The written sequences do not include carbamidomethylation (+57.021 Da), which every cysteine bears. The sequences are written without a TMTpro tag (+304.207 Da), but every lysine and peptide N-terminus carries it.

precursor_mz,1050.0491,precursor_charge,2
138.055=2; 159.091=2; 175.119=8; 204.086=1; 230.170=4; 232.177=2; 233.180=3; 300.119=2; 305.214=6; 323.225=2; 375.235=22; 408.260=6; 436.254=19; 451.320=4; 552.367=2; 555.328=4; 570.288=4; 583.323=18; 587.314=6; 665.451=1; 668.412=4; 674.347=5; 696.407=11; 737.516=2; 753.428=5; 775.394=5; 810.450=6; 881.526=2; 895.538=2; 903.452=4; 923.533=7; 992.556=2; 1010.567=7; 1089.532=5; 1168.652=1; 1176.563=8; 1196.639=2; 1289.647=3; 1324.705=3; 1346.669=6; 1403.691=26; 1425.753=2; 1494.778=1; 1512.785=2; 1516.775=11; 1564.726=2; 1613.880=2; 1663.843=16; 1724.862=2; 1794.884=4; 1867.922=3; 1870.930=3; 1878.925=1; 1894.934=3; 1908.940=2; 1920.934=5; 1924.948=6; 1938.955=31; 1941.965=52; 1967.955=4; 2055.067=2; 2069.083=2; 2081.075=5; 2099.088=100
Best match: MFIGGLSWQTSPDSLR
Confidence: 99%
Also possible: nothing close
PTMs: only the fixed ones; Error: -0.3 ppm; Matched intensity: 69%; Source protein: Musashi RNA-binding protein 2 (Msi2, A0A8I6GG20); Location: 23-38; Protein's organism: Rattus norvegicus; Stretches of unproven order: P12-D13, S14-L15
Matched peaks:
159.091: W immonium
175.119: y1
300.119: int. SPD
305.214: cleaved tag
375.235: y3
408.260: a1
436.254: b1
555.328: a2
570.288: y5-NH3
583.323: b2
587.314: y5
668.412: a3
674.347: y6
696.407: b3
753.428: b4
775.394: y7
810.450: b5
895.538: a6
903.452: y8
923.533: b6
992.556: b7-H2O
1010.567: b7
1089.532: y9
1168.652: a8
1176.563: y10
1196.639: b8
1289.647: y11
1324.705: b9
1346.669: y12
1403.691: y13
1425.753: b10
1494.778: b11-H2O
1512.785: b11
1516.775: y14
1663.843: y15
1724.862: b13
2099.088: p

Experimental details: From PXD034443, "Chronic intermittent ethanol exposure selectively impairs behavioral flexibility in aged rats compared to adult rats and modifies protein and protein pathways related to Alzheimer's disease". The sample analysed here came from Rattus norvegicus. The sample: material: hippocampus; time: aged (70 weeks old at start); tmt mix: ethanol gavage and water gavage rats; fraction: 19. Enzymatic digestion was performed using trypsin. MS used: Q Exactive HF.